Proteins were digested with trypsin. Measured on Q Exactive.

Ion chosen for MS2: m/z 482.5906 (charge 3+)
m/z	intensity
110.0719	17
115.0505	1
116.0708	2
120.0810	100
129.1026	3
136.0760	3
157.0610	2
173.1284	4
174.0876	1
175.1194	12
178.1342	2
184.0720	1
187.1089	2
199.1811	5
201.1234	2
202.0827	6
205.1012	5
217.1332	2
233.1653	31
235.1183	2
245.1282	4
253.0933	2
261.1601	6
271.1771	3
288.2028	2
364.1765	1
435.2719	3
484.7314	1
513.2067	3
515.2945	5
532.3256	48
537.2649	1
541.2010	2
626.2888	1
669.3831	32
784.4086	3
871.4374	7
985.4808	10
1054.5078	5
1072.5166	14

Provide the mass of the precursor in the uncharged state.
Computed: 1444.750 Da. Method: (m/z − 1.00728) × 3.

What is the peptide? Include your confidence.
  FLLSNSDHPFIR, 0.99

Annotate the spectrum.
m/z 110.07: imm. H
m/z 120.08: imm. F
m/z 173.13: internal LS-CO
m/z 174.09: internal SN-CO
m/z 175.12: y1+
m/z 184.07: internal SN-H2O
m/z 201.12: internal LS
m/z 202.08: internal SN
m/z 217.13: internal PF-CO
m/z 233.17: a2+
m/z 235.12: internal HP
m/z 245.13: internal PF
m/z 253.09: internal DH
m/z 261.16: b2+
m/z 271.18: y2-NH3+
m/z 288.20: y2+
m/z 435.27: y3+
m/z 484.73: y8-NH3++
m/z 515.29: y4-NH3+
m/z 532.33: y4+
m/z 669.38: y5+
m/z 784.41: y6+
m/z 871.44: y7+
m/z 985.48: y8+
m/z 1054.51: y9-H2O+
m/z 1072.52: y9+

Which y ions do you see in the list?
y1, y2, y3, y4, y5, y6, y7, y8 and y9.

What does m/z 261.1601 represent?
The peak at m/z 261.1601 belongs to b2+, i.e. the first 2 residues (FL), charge 1+.

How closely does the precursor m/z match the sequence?
The calculated value is m/z 482.5894, and the resulting error is +2.5 ppm.

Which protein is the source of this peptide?
Site-specific DNA-methyltransferase (adenine-specific) (FUT82_09895, A0AAE6M7V3, Treponema phagedenis), residues 237 to 248 (not unique: other genes encoding it, 1).